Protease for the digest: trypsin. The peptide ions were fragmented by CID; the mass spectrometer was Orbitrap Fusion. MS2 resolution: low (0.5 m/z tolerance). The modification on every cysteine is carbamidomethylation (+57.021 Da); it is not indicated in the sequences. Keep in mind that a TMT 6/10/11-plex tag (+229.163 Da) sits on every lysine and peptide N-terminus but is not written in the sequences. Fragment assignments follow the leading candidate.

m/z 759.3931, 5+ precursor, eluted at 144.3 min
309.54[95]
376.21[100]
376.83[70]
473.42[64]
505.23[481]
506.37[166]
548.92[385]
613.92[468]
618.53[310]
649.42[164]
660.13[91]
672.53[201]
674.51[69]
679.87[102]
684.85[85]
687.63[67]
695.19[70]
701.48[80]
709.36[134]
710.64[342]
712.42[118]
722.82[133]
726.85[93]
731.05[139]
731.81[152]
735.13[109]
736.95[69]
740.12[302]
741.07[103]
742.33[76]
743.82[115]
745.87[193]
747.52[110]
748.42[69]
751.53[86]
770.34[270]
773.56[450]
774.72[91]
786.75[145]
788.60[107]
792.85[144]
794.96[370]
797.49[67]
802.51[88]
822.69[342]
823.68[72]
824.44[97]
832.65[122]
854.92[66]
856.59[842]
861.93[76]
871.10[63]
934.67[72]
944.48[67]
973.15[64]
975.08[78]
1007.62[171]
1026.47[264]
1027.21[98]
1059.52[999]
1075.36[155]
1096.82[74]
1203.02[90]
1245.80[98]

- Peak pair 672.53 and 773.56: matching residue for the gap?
  A gap of 101.03 fits threonine (T), residue mass 101.05.

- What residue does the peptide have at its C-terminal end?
  The residue is lysine (K).

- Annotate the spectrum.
  376.21 (y1+), 505.23 (y2+), 506.37 (y2+ isotope), 613.92 (b9++), 618.53 (y3+), 660.13 (y7++), 672.53 (b4+), 740.12 (prec-H3PO4^5), 773.56 (b5+), 774.72 (b5+ isotope), 822.69 (y10++), 832.65 (y5+), 856.59 (y18+++), 944.48 (y6-NH3+), 1059.52 (b24+++), 1075.36 (b18-H3PO4++ or b17++)

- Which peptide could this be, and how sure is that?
  EAELTPENIAAAREES[Phospho]EPEVKEDVIEK (0.95) / EAELT[Phospho]PENIAAAREESEPEVKEDVIEK (0.05)
The fragments leave the site open.

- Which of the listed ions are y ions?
  y1, y2, y3, y5, y7, y10 and y18.

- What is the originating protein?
  Microtubule-associated protein 1A (Map1a, Q9QYR6), residues 629 to 655.

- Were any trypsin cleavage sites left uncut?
  Cleavage was missed after R13 and K21, for a total of 2.

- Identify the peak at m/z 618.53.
  At m/z 618.53: y3+, corresponding to the last 3 residues (IEK), charge 1+.